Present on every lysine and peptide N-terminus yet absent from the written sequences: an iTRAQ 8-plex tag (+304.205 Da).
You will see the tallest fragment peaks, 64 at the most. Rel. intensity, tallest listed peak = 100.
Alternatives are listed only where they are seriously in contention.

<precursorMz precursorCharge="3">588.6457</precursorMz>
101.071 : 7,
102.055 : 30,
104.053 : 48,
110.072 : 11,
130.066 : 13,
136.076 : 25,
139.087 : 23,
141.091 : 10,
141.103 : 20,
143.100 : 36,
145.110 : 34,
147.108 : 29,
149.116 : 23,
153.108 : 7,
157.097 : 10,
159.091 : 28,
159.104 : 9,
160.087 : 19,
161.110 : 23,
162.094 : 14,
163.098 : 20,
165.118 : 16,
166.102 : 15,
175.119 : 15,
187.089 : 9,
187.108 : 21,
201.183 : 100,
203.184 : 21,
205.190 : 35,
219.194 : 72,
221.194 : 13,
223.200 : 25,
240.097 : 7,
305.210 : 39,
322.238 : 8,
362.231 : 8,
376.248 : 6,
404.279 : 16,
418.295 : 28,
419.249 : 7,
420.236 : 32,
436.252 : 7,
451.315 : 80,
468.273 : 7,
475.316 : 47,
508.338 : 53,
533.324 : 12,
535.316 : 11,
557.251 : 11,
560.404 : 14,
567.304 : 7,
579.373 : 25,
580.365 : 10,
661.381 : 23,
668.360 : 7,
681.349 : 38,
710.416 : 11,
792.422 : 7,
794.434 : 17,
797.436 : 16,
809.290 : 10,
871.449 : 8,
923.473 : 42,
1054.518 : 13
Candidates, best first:
#1 DFNLEMMAGK: 99%
Modified residues: only the fixed ones
Elemental formula: C63[13C]14H126N18[15N]2O22S2
Calculated mass: 1762.9207 Da
Error: -3.1 ppm
Intensity explained: 31%
Cleavages seen: 9 of 9
Observed mass: 1762.915 Da
Matched peaks: E immonium at 102.055; M immonium at 104.053; intact tag at 305.210; b1 at 420.236; y1 at 451.315; y2 at 508.338; b2 at 567.304; y3 at 579.373; b3 at 681.349; y4 at 710.416; b4 at 794.434; b5 at 923.473; b6 at 1054.518

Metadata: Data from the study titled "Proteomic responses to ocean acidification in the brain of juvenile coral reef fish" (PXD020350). Species sampled: Acanthochromis polyacanthus. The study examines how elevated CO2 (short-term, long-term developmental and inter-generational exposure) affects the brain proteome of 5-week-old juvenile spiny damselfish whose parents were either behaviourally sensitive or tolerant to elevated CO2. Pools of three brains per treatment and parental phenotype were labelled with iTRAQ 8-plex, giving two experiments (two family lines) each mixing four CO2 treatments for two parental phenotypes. Recorded for this sample: material: whole brain; time: juvenile, 5 weeks old; extract: protein, tryptic peptides, SCX fractionated; mixed channels: control and elevated CO2 (short-term, long-term, inter-generational) for sensitive and tolerant parental phenotypes. Enzymatic digestion was performed using trypsin. Measurements were performed with Q Exactive HF as the instrument.